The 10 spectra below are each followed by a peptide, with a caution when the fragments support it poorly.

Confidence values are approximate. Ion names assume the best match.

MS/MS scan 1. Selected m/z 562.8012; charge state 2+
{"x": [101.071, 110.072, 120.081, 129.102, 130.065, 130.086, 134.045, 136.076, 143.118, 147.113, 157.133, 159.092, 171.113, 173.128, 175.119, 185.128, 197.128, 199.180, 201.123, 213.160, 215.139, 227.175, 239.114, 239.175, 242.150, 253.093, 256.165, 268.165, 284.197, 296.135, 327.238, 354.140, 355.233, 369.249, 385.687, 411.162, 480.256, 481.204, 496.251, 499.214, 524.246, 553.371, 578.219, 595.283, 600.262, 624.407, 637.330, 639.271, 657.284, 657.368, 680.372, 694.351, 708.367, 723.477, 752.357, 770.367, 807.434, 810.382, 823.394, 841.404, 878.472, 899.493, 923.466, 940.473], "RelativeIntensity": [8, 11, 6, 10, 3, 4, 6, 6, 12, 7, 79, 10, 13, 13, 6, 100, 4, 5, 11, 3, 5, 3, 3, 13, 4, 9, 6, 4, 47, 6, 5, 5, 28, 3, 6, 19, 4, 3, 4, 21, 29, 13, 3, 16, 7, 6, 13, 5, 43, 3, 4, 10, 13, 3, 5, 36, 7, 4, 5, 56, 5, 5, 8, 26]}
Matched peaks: Imm-H 110.072, y1 134.045, internal VA-CO 143.118, a2 157.133, internal VA 171.113, b2 185.128, internal LV 213.160, internal TH 239.114, internal AIG 242.150, internal HD 253.093, b3 284.197, internal GTH 296.135, a4 327.238, internal THD 354.140, b4 355.233, y7^2 385.687, internal GTHD 411.162, y4-H2O 481.204, y4 499.214, y5 600.262, y6-H2O 639.271, y6 657.284, y7-H2O 752.357, y7 770.367, y8-H2O 823.394, y8 841.404, b9 878.472, y9 940.473
Candidates: {"ALVAIGTHDLD": "near certain"}
Calculated mass: 1123.5873 Da
Precursor mass error: +0.5 ppm
Backbone bonds with an ion: 8 of 10
Protein: Phenylalanine--tRNA ligase beta subunit (FARSB, Q9NSD9)
Location: 155-165
Residues whose order the peaks leave open: A1-L2, H8-D9

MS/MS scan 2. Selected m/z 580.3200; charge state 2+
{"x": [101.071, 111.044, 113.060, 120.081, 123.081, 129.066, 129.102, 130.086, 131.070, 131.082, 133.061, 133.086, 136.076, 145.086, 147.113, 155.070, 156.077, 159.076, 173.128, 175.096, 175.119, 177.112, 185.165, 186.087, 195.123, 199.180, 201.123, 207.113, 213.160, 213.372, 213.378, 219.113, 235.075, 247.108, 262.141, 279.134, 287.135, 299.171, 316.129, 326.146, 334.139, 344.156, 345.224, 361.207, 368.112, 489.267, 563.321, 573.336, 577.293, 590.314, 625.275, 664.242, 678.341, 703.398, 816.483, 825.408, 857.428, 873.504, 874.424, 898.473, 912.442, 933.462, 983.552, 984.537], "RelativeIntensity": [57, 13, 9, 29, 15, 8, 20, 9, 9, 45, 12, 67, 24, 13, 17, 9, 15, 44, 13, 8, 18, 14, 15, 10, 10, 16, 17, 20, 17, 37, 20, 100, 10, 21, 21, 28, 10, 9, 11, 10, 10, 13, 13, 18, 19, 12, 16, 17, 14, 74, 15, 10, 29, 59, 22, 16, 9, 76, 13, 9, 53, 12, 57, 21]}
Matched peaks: Imm-Q 101.071, y1-H2O 129.102, y1-NH3 130.086, a2 131.082, y1 147.113, b2 159.076, y2 262.141, b3 287.135, internal QGL 299.171, b4-H2O 326.146, b4 344.156, y3 361.207, y4 489.267, y5 590.314, y6 703.398, y7 816.483, y8 873.504, y9-H2O 983.552, y9-NH3 984.537
Candidates: {"SAQGLITQVDK": "near certain"}
Calculated mass: 1158.6245 Da
Precursor mass error: +0.9 ppm
Backbone bonds with an ion: 9 of 10
Protein: Centromere/kinetochore protein zw10 homolog (ZW10, O43264)
Location: 55-65
Residues whose order the peaks leave open: S1-A2

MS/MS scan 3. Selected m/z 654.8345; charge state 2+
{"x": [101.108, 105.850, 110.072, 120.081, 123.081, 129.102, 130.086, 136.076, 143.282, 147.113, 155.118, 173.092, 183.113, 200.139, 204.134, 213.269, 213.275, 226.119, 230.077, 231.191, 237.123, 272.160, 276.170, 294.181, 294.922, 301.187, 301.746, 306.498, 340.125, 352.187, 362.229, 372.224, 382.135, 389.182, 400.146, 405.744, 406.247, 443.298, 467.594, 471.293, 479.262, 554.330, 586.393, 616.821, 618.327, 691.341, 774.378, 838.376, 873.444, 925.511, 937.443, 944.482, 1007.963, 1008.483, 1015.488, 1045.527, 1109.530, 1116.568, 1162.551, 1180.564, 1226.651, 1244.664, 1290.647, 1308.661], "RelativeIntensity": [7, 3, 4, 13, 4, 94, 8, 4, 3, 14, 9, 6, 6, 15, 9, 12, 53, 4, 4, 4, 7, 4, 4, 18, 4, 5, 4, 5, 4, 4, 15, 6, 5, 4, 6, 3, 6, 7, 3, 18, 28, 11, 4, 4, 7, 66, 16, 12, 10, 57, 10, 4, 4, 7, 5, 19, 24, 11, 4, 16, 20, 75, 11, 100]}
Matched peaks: a1 101.108, Imm-F 120.081, y1-H2O 129.102, y1-NH3 130.086, y1 147.113, b2-NH3 183.113, b2 200.139, internal TAV 272.160, y2-H2O 276.170, y2 294.181, b3 301.187, b4 372.224, a5 443.298, b5 471.293, y4 479.262, b6-CH4SO 554.330, b6 618.327, y6 691.341, y7-CH4SO 774.378, y7 838.376, y8-CH4SO 873.444, y8 937.443, y9-CH4SO 944.482, y9 1008.483, b10 1015.488, y10-CH4SO 1045.527, y10 1109.530, y11-CH4SO 1116.568, b11 1162.551, y11 1180.564, precursor 1308.661
Candidates: {"KATAVM[Oxidation]PDGQFK": "near certain"}
Calculated mass: 1307.6544 Da
Precursor mass error: +0.1 ppm
Backbone bonds with an ion: 9 of 11
Protein: Peroxiredoxin-1 (PRDX1, Q06830)
Location: 16-27
Residues whose order the peaks leave open: P7-D8, G9-Q10

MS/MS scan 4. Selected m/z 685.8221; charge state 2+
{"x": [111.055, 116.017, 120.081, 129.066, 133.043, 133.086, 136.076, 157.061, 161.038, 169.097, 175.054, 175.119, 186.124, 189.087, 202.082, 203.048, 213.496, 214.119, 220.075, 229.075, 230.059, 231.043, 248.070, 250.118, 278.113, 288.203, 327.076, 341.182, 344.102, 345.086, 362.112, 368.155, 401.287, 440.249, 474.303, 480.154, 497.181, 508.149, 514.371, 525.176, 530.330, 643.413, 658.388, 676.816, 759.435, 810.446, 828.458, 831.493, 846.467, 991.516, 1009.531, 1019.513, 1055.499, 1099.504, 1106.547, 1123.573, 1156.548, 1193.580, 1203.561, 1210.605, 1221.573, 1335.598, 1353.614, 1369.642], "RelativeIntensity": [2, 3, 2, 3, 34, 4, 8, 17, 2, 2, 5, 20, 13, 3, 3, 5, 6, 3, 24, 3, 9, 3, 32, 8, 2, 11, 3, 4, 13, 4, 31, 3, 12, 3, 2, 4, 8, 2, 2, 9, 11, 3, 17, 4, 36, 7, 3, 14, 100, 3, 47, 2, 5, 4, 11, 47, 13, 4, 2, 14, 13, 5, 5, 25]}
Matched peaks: a1 133.043, Imm-Y 136.076, y1 175.119, internal ST 189.087, internal SN 202.082, a2 220.075, b2-H2O 230.059, b2 248.070, internal NY-CO 250.118, internal NY 278.113, y2 288.203, b3-H2O 344.102, b3-NH3 345.086, b3 362.112, y3 401.287, a4 497.181, b4-NH3 508.149, b4 525.176, y4 530.330, y5 658.388, precursor-H2O^2 676.816, y6 759.435, y7-H2O 828.458, y7 846.467, y8-H2O 991.516, y8 1009.531, y9-NH3 1106.547, y9 1123.573, y10-NH3 1193.580, y10 1210.605
Candidates: {"C[Carbamidomethyl]SNYSTQELLR": "near certain"}
Calculated mass: 1369.6296 Da
Precursor mass error: +0.0 ppm
Backbone bonds with an ion: 10 of 10
Protein: Dynamin-1-like protein (DNM1L, O00429)
Location: 446-456
Residues whose order the peaks leave open: none

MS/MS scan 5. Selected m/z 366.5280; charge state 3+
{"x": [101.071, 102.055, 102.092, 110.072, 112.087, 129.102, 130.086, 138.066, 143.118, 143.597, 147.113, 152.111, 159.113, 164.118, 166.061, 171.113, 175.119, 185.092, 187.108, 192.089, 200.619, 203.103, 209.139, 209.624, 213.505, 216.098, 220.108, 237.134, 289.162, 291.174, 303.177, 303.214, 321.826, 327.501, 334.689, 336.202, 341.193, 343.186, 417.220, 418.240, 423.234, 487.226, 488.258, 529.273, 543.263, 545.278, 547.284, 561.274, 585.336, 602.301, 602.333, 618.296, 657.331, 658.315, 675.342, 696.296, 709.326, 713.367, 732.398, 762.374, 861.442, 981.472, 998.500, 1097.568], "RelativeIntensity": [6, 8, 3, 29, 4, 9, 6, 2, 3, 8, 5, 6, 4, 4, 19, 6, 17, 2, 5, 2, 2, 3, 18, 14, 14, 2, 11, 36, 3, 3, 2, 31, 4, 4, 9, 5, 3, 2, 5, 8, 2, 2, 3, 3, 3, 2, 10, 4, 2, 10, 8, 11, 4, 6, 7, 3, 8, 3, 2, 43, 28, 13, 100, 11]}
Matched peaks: Imm-Q 101.071, Imm-E 102.055, Imm-H 110.072, Imm-R-NH3 112.087, y2-NH3^2 143.597, y2^2 152.111, internal VS-CO 159.113, y1 175.119, internal VS 187.108, y3-H2O^2 200.619, a2 209.139, y3^2 209.624, internal SQ 216.098, b2 237.134, y2 303.214, b3 336.202, y3 418.240, b4 423.234, y4-H2O 529.273, y4 547.284, y5-H2O 657.331, y5-NH3 658.315, y5 675.342, y6 762.374, y7 861.442, y8-NH3 981.472, y8 998.500, precursor 1097.568
Candidates: {"VHVSQEDKR": "near certain"}
Calculated mass: 1096.5625 Da
Precursor mass error: -0.3 ppm
Backbone bonds with an ion: 8 of 8
Protein: Dynamin-1-like protein (DNM1L, O00429)
Location: 68-76
Residues whose order the peaks leave open: none

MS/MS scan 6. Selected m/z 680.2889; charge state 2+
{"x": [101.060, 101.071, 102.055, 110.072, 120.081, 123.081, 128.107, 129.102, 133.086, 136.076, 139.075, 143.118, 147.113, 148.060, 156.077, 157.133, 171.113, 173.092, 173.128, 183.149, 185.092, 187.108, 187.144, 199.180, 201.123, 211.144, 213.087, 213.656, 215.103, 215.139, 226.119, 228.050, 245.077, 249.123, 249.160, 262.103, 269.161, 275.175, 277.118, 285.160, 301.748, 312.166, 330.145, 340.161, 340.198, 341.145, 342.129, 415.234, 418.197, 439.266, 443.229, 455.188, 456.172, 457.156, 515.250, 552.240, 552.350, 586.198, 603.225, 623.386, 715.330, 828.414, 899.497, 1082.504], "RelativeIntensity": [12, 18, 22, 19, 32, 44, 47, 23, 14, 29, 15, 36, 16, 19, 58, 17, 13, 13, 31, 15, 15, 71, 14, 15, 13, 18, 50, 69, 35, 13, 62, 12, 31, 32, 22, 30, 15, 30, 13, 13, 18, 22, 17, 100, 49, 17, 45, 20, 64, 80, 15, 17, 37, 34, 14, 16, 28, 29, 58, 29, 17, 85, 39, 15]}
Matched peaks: Imm-Q 101.071, Imm-E 102.055, Imm-F 120.081, a1 128.107, y1 148.060, y2-NH3 245.077, y2 262.103, a2 275.175, b2-H2O 285.160, b3 418.197, b4 515.250, y5-NH3 586.198, y5 603.225
Candidates: {"[Acetyl]-IFDPQNPDENE": "very likely"}
Calculated mass: 1358.5626 Da
Precursor mass error: +0.4 ppm
Backbone bonds with an ion: 5 of 10
Protein: Crk-like protein (CRKL, P46109)
Location: 293-303
Residues whose order the peaks leave open: I1-D3, Q5-N6, P7-E9

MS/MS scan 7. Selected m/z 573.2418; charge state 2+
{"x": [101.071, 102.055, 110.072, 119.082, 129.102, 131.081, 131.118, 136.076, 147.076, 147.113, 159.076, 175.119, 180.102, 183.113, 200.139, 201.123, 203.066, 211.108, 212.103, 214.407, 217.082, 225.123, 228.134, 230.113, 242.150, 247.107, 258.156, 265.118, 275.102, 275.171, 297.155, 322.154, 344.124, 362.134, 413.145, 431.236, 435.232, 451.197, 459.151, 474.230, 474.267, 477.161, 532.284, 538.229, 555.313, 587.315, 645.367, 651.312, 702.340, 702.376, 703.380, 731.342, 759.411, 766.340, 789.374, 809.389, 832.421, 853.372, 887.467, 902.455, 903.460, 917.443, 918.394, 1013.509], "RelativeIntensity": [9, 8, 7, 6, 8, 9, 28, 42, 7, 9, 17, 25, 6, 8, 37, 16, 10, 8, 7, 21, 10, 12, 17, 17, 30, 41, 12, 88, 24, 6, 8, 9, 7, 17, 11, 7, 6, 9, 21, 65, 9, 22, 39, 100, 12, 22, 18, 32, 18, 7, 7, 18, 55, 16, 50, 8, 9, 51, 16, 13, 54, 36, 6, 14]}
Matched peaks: a1 102.055, Imm-Y 136.076, y1 175.119, y2-CH4SO 258.156, a2 265.118, b2-H2O 275.102, y2 322.154, b3-H2O 362.134, y3 451.197, y4-CH4SO 474.230, b4-H2O 477.161, y4 538.229, y5-CH4SO 587.315, y5 651.312, y6-CH4SO 702.340, y6 766.340, y7-CH4SO 789.374, y7 853.372
Candidates: {"EYSDISEM[Oxidation]R": "near certain"}
Calculated mass: 1144.4707 Da
Precursor mass error: -1.4 ppm
Backbone bonds with an ion: 7 of 8
Protein: Nck-associated protein 1 (NCKAP1, Q9Y2A7)
Location: 829-837
Residues whose order the peaks leave open: E1-Y2

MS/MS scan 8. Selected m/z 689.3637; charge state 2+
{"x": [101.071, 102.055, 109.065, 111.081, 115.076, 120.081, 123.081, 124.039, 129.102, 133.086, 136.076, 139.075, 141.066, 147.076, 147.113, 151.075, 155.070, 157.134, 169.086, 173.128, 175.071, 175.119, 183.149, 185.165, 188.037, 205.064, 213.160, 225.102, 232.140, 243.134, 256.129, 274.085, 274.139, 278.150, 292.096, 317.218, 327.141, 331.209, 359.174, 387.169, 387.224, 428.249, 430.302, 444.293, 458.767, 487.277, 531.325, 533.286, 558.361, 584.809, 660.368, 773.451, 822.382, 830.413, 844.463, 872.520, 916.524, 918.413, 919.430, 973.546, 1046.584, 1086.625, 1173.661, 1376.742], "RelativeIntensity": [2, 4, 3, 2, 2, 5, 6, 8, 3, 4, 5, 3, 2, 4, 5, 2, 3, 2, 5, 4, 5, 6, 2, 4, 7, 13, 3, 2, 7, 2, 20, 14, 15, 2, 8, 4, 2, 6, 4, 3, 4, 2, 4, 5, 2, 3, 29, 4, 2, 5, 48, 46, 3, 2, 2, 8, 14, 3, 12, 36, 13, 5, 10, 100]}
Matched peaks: Imm-Q 101.071, Imm-F 120.081, y1-H2O 129.102, b2-CH4SO 141.066, y1 147.113, b2 205.064, b3-H2O 274.085, b3 292.096, y3 317.218, b4-H2O 387.169, y4 430.302, y8^2 458.767, y9^2 487.277, y5 558.361, y8 916.524, y9 973.546, y10 1086.625, y11 1173.661
Candidates: {"GM[Oxidation]SIGPNFQLGLK": "near certain"}
Calculated mass: 1376.7122 Da
Precursor mass error: +0.5 ppm
Backbone bonds with an ion: 8 of 12
Protein: Calponin-3 (CNN3, Q15417)
Location: 41-53
Residues whose order the peaks leave open: G1-M2, P6-F8, G11-L12

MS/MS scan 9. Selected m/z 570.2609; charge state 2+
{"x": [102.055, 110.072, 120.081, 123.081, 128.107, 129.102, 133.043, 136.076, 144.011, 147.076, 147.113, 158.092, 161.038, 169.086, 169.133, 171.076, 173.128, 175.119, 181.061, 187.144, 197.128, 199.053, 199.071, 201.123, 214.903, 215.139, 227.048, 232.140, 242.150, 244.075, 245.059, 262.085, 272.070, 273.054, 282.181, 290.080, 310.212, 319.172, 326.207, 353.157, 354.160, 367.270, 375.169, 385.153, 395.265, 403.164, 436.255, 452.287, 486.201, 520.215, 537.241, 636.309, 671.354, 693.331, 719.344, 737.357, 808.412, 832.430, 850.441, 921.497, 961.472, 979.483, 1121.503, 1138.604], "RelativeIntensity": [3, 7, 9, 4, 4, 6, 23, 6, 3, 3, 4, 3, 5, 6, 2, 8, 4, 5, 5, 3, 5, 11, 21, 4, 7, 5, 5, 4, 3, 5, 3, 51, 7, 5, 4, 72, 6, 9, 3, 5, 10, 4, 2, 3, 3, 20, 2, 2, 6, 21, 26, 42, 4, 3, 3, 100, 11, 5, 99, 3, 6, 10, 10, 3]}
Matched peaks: a1 102.055, Imm-F 120.081, Imm-C(cam) 133.043, y1-NH3 158.092, y1 175.119, a2 262.085, b2-H2O 272.070, b2 290.080, a3 375.169, b3-H2O 385.153, b3 403.164, y6-H2O 719.344, y6 737.357, y7-H2O 832.430, y7 850.441
Candidates: {"[Acetyl]-SC[Carbamidomethyl]LFEQGTR": "long shot"}

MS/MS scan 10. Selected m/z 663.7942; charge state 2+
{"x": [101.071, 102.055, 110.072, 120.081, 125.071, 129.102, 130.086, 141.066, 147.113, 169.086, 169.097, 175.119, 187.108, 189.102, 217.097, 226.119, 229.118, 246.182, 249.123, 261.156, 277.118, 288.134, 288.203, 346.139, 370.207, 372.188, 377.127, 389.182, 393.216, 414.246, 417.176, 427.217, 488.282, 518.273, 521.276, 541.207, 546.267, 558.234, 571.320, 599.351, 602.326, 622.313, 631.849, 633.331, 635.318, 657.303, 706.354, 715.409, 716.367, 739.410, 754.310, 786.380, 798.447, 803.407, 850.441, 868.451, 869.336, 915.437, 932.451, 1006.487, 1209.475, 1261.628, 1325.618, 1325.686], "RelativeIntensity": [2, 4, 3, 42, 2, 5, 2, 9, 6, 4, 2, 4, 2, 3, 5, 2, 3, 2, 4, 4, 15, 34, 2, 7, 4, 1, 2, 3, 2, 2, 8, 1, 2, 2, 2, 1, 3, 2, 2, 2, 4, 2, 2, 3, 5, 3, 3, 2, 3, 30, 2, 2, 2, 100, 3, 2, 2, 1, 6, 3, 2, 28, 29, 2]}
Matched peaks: Imm-Q 101.071, Imm-E 102.055, Imm-F 120.081, y1-H2O 129.102, y1-NH3 130.086, y1 147.113, y2 246.182, b3-H2O 377.127, internal PNSQM 558.234, internal PNSQMV 657.303, y6 706.354, y7-NH3 786.380, y7 803.407, y8 932.451
Candidates: {"SC[Carbamidomethyl]FEPNSQMVK": "near certain"}
Calculated mass: 1325.5744 Da
Precursor mass error: -0.4 ppm
Backbone bonds with an ion: 5 of 10
Protein: Tubulin alpha-8 chain (TUBA8, Q9NY65)
Location: 294-304
Residues whose order the peaks leave open: S1-F3, N6-M9

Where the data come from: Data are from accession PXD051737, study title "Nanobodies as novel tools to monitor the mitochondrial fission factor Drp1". Organism of origin: Homo sapiens. Proteins were cut into peptides with trypsin. Note that the instrument was Q Exactive HF. The peak lists were processed by MaxQuant, which moves fragments of known charge to their 1+ m/z.